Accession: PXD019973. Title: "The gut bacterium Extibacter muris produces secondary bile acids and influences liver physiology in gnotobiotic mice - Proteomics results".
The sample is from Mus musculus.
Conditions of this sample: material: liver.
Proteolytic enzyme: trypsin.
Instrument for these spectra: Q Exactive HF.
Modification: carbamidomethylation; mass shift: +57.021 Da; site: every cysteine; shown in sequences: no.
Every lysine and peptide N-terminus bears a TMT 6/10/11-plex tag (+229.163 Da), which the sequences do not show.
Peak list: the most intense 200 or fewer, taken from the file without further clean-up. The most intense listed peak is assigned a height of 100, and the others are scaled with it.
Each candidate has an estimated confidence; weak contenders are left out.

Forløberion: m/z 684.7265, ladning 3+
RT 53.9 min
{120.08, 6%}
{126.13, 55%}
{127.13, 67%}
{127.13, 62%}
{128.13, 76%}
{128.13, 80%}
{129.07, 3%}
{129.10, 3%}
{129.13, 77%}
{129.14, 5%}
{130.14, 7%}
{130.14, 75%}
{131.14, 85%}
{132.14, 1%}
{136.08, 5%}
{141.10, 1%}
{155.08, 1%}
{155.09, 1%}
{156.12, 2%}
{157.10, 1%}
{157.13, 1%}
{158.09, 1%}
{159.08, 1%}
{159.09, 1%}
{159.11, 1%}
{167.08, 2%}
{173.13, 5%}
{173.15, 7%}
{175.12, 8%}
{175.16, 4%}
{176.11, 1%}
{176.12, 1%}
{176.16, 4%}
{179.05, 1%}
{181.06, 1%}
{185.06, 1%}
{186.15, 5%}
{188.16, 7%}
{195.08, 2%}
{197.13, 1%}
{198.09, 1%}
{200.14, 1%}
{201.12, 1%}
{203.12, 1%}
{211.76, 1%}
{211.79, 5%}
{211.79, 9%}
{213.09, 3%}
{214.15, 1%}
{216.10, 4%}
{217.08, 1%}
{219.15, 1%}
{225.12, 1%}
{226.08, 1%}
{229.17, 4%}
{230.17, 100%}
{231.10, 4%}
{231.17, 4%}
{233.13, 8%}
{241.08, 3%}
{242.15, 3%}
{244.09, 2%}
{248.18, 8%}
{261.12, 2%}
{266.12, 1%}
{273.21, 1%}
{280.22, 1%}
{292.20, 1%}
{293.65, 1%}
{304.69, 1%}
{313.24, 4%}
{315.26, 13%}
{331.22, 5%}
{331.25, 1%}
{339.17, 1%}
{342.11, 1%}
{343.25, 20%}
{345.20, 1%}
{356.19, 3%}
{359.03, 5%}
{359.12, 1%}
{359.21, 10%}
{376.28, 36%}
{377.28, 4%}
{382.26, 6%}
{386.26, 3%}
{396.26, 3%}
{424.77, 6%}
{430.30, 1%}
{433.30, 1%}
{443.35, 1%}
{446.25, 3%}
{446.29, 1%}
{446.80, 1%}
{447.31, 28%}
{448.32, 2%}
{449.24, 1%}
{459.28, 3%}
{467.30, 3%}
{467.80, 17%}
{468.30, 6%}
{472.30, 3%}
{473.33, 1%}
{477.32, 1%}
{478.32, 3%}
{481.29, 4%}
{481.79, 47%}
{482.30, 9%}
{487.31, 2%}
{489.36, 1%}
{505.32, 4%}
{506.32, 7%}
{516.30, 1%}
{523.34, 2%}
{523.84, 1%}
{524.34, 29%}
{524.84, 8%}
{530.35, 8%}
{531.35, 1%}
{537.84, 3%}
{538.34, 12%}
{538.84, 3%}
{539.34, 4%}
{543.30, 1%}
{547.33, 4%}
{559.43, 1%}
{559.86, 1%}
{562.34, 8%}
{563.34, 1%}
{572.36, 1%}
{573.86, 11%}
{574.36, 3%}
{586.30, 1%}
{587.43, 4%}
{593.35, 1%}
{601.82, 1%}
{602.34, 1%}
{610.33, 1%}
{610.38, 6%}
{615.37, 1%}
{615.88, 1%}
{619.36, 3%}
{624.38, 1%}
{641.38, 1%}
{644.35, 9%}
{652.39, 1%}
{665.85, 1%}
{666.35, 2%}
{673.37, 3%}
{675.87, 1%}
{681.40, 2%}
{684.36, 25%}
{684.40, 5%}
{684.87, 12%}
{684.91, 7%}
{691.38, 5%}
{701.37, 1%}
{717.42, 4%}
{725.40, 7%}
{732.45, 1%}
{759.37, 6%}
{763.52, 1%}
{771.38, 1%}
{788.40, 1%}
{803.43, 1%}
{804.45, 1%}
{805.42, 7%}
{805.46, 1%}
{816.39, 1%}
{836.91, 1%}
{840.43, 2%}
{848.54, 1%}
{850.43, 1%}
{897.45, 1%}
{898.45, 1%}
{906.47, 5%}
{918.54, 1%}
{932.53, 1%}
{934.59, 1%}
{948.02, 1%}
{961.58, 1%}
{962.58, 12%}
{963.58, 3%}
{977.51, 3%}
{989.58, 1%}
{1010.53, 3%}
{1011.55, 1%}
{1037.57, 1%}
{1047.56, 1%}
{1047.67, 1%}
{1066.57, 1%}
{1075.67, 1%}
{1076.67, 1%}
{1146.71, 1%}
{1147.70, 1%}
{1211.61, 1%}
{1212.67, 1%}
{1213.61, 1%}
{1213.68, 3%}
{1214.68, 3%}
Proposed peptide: KGFGNIATNEDAK
Certainty: 0.99
Mods: only the fixed ones
Molecular formula: C82[13C]12H153N20[15N]3O27
Monoisotopic mass: 2051.1620 Da
Error: -2.1 ppm
Matched intensity: 67%
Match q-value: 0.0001
Stretches of unproven order: G2-F3
Peaks accounted for: 376.28 (y1) | 447.31 (y2) | 562.34 (y3) | 691.38 (y4) | 805.42 (y5) | 906.47 (y6) | 977.51 (y7) | 587.43 (b1) | 396.26 (b3²⁺) | 848.54 (b4) | 424.77 (b4²⁺) | 962.58 (b5) | 481.79 (b5²⁺) | 1075.67 (b6) | 538.34 (b6²⁺) | 1146.71 (b7) | 573.86 (b7²⁺) | 624.38 (b8²⁺) | 681.40 (b9²⁺) | 803.43 (b11²⁺) | 673.37 (y4-H2O) | 788.40 (y5-NH3) | 615.37 (b8-H2O²⁺) | 559.43 (a1) | 763.52 (a3) | 934.59 (a5) | 1047.67 (a6) | 356.19 (internal-GNIA) | 359.12 (internal-NED) | 120.08 (F immonium) | 230.17 (whole tag) | 126.13 (reporter) | 127.13 (reporter) | 127.13 (reporter) | 128.13 (reporter) | 128.13 (reporter) | 129.13 (reporter) | 129.14 (reporter) | 130.14 (reporter) | 130.14 (reporter) | 131.14 (reporter) | 132.14 (reporter iso1) | 231.17 (whole tag iso1) | 377.28 (y1 iso1) | 448.32 (y2 iso1) | 482.30 (b5²⁺ iso1) | 538.84 (b6²⁺ iso1) | 539.34 (b6²⁺ iso2) | 563.34 (y3 iso1) | 574.36 (b7²⁺ iso1) | 615.88 (b8-H2O²⁺ iso1) | 963.58 (b5 iso1) | 1076.67 (b6 iso1) | 1147.70 (b7 iso1)